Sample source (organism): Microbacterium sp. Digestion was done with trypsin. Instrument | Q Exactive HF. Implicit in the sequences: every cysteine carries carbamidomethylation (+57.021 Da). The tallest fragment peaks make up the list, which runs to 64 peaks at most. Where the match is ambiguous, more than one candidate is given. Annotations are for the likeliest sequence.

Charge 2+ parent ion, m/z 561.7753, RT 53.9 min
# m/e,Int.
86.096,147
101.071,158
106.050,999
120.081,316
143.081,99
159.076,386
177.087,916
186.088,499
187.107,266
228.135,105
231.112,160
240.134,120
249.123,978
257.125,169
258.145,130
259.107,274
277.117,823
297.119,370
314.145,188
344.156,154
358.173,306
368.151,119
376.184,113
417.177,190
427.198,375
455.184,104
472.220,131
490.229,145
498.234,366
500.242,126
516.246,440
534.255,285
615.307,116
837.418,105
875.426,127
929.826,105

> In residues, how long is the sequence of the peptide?
Residue count: 12.

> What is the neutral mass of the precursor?
1121.536 Da, the result of (m/z minus 1.00728) times 2.

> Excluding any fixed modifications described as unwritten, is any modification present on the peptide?
No modification to report.

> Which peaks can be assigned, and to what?
y1 +S (106.050), y2 +A (177.087), y6 (490.229), b2 +EF (277.117), b3 +V (376.184), b5 +SA (534.255), b9 (875.426), y2-H2O (159.076), y5-H2O (344.156), y6-H2O (472.220), b2-H2O (259.107), b3-H2O (358.173), b5-H2O (516.246), b6-H2O (615.307), a2 (249.123), int AA (143.081), int QG (186.088), int VS (187.107), int VQ (228.135), int VSA-H2O (240.134), int GGAA (257.125), int VSA (258.145), int QGGA (314.145), immonium Q (101.071), immonium F (120.081)

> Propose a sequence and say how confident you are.
EFVSAVQGGAAS (0.99)

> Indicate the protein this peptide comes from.
Acid-resistance membrane protein (yijH, A0A4Y4B6G5, Microbacterium maritypicum), residues 187 to 198 (shared; other genes: 1).